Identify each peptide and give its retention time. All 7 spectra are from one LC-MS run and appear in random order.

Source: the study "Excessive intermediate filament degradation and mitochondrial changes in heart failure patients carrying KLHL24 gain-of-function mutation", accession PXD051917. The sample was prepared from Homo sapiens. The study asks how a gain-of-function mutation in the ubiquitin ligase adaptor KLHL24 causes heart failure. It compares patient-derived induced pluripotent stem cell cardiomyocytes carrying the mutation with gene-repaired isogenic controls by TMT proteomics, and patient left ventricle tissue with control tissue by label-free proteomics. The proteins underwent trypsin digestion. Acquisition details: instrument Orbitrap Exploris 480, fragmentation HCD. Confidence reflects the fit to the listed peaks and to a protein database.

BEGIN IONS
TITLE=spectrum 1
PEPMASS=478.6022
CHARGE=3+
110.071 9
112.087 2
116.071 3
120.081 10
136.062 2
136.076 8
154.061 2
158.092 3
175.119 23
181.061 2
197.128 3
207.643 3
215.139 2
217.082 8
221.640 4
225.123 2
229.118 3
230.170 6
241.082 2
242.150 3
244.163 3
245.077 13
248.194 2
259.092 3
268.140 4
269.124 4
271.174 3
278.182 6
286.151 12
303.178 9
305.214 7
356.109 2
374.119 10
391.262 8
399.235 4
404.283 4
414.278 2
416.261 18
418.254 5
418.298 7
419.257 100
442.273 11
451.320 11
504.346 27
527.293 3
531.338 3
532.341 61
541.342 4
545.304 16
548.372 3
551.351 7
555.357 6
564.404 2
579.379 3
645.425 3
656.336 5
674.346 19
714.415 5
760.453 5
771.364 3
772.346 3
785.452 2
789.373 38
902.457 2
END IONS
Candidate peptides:
1. (tmtpro)-NLLDEELQR, probability 99%
Marked peaks:
y1 175.119
y2 303.178
y3 416.261
y4 545.304
y5 674.346
y6 789.373
y7 902.457
b1 419.257
b2 532.341
b3 645.425
b4 760.453
y1-NH3 158.092
y2-NH3 286.151
y3-NH3 399.235
y4-H2O 527.293
y5-H2O 656.336
y6-H2O 771.364
y6-NH3 772.346
a1 391.262
a2 504.346
int DE-CO 217.082
int LD 229.118
int EE-H2O 241.082
int LQ 242.150
int DE 245.077
int EE 259.092
int DEE-H2O 356.109
int DEE 374.119
Imm-R-NH3 112.087
cleaved tag 305.214
Recorded at 88.7 min

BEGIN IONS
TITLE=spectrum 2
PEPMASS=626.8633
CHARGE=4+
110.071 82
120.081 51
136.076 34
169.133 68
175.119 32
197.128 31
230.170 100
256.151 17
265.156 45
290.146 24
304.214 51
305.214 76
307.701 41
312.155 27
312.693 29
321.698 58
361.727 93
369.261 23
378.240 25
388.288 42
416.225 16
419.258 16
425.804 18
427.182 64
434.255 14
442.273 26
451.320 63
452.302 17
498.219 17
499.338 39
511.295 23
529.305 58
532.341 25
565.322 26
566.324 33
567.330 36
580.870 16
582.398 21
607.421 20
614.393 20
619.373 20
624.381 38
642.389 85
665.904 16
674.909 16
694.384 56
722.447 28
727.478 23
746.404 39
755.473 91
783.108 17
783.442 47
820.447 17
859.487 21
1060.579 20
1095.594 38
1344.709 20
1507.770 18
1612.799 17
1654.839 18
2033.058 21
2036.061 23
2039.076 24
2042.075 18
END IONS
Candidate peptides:
1. (tmtpro)-K(tmtpro)LFYSTFATDDRK(tmtpro), probability 99%
Marked peaks:
y1 451.320
y2 607.421
y2++ 304.214
y3 722.447
y3++ 361.727
y9 1344.709
y10 1507.770
y11 1654.839
b1++ 369.261
b2++ 425.804
b3++ 499.338
b4++ 580.870
b5++ 624.381
b6++ 674.909
y4-NH3 820.447
b6-H2O++ 665.904
Imm-F 120.081
Imm-Y 136.076
cleaved tag 305.214
Recorded at 94.3 min

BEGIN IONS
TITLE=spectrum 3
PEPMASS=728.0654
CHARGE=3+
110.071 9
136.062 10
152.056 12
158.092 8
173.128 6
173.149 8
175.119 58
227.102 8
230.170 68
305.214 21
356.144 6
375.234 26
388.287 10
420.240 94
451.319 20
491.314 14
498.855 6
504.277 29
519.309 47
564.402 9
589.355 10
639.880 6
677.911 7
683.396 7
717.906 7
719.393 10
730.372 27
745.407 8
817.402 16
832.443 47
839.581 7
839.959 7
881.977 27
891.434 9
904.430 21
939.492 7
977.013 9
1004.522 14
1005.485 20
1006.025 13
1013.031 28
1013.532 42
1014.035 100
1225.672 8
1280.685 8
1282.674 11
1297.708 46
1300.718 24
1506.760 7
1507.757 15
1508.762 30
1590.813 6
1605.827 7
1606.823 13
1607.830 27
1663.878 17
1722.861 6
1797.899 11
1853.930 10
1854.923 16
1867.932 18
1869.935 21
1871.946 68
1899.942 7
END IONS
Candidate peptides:
1. (tmtpro)-DVPEK(tmtpro)TSSPEESIR, probability 99%
Marked peaks:
y1 175.119
y3 375.234
y4 504.277
y6 730.372
y7 817.402
y8 904.430
y9 1005.485
y10++ 719.393
y12 1663.878
y12++ 832.443
y13++ 881.977
b1 420.240
b2 519.309
b4 745.407
b5++ 589.355
b6++ 639.880
b7++ 683.396
b10++ 839.959
y1-NH3 158.092
b8-H2O++ 717.906
a2 491.314
int PE 227.102
int PEE 356.144
cleaved tag 305.214
Recorded at 68.8 min

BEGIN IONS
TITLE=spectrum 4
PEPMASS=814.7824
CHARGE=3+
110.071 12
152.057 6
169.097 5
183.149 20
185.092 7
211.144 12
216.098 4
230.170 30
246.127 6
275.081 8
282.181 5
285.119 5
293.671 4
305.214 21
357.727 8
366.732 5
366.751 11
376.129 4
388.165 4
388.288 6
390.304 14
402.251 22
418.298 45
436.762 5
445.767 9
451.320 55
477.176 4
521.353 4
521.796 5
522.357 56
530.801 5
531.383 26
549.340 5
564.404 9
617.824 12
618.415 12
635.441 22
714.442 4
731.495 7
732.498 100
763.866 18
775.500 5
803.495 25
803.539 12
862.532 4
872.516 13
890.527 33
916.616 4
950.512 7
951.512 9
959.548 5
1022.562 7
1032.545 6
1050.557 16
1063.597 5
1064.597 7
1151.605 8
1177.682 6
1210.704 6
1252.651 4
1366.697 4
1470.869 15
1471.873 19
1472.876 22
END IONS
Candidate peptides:
1. (tmtpro)-IISNASC(cam)TTNC(cam)LAPLAK(tmtpro), probability 99%
Marked peaks:
y1 451.320
y2 522.357
y3 635.441
y4 732.498
y4++ 366.751
y6 916.616
b1 418.298
b2 531.383
b3 618.415
b5 803.495
b6 890.527
b7 1050.557
b8 1151.605
b9 1252.651
b10 1366.697
b4-H2O 714.442
b6-H2O 872.516
b7-H2O 1032.545
a1 390.304
a5 775.500
a6 862.532
a7 1022.562
int AP 169.097
int PL-CO 183.149
int PL 211.144
int TN 216.098
int NC(cam) 275.081
int LAP 282.181
int TNC(cam) 376.129
int NC(cam)L 388.165
int C(cam)TTN 477.176
cleaved tag 305.214
Recorded at 102.9 min

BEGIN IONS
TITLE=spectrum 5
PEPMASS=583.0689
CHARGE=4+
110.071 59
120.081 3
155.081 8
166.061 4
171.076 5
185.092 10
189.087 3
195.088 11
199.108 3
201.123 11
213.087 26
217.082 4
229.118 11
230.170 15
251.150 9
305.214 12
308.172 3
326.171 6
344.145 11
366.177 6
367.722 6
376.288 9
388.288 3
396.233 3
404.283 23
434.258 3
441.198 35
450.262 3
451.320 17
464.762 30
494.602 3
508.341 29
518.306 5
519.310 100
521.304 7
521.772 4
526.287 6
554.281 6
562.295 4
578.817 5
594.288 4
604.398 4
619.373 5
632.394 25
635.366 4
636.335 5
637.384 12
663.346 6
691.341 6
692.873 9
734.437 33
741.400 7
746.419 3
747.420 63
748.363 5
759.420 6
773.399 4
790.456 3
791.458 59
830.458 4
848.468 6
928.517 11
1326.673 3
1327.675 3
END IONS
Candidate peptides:
1. (tmtpro)-VDIDTPDIDIHGPEGK(tmtpro), probability 99%
Marked peaks:
y1 451.320
y2 508.341
y3 637.384
y4 734.437
y4++ 367.722
y5 791.458
y5++ 396.233
y6 928.517
y6++ 464.762
y7++ 521.304
y8++ 578.817
y9++ 635.366
y10++ 692.873
y11++ 741.400
y11+++ 494.602
b1 404.283
b2 519.310
b3 632.394
b4 747.420
b5 848.468
y3-H2O 619.373
b5-H2O 830.458
a1 376.288
a3 604.398
int GP 155.081
int PD-CO 185.092
int DT-CO 189.087
int HG 195.088
int TP 199.108
int DI-CO 201.123
int PD 213.087
int DT 217.082
int DI 229.118
int IH 251.150
int IHG 308.172
int PDI 326.171
int DID 344.145
int DIH 366.177
int PDID 441.198
int PDIDI 554.281
int PDIDIH 691.341
Imm-H 110.071
cleaved tag 305.214
Recorded at 96.2 min

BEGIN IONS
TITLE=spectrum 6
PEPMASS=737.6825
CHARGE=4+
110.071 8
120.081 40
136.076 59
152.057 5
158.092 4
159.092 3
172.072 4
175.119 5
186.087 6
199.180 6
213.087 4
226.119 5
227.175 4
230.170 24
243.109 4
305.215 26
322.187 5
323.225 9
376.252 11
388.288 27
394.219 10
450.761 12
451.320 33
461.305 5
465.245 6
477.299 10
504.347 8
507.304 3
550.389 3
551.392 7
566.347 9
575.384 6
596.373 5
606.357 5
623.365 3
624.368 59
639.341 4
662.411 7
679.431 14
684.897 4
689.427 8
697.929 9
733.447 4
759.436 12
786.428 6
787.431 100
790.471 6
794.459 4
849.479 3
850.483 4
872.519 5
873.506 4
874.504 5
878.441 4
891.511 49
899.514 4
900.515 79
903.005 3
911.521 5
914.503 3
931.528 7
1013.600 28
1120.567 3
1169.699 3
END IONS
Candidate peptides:
1. (tmtpro)-ATFYLLIGNANAAK(tmtpro)PDLDK(tmtpro), probability 99%
Marked peaks:
y1 451.320
y2 566.347
y3 679.431
y4 794.459
y5 891.511
y6++ 662.411
y7++ 697.929
y8++ 733.447
y9++ 790.471
y12++ 911.521
b1 376.252
b2 477.299
b3 624.368
b4 787.431
b5 900.515
b6 1013.600
y5-H2O 873.506
y12-NH3++ 903.005
b3-H2O 606.357
a3 596.373
a4 759.436
a5 872.519
int NA-CO 158.092
int GN 172.072
int NA 186.087
int LL-CO 199.180
int PD 213.087
int LL 227.175
int GNA 243.109
int AK(tmtpro) 504.347
int AAK(tmtpro) 575.384
int NAAK(tmtpro) 689.427
Imm-F 120.081
Imm-Y 136.076
cleaved tag 305.215
Recorded at 120.9 min

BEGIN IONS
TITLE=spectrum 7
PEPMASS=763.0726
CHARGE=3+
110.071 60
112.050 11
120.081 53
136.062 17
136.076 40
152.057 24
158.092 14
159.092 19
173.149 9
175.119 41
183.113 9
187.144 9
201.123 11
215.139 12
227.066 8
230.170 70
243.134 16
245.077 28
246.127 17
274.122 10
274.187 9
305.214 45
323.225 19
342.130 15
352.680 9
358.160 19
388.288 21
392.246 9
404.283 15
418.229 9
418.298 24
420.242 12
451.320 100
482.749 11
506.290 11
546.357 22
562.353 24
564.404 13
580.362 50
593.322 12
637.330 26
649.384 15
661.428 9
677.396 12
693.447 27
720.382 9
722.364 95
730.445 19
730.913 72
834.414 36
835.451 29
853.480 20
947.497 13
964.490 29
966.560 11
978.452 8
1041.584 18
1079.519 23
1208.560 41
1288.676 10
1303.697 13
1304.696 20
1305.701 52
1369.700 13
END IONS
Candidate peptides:
1. (tmtpro)-SNSELEDEILC(cam)LEK(tmtpro), probability 99%
Marked peaks:
y1 451.320
y2 580.362
y3 693.447
y4 853.480
y5 966.560
b1 392.246
b2 506.290
b3 593.322
b4 722.364
b5 835.451
b6 964.490
b7 1079.519
b8 1208.560
y2-H2O 562.353
y8-H2O 1305.701
int LED 358.160
cleaved tag 305.214
Recorded at 114.2 min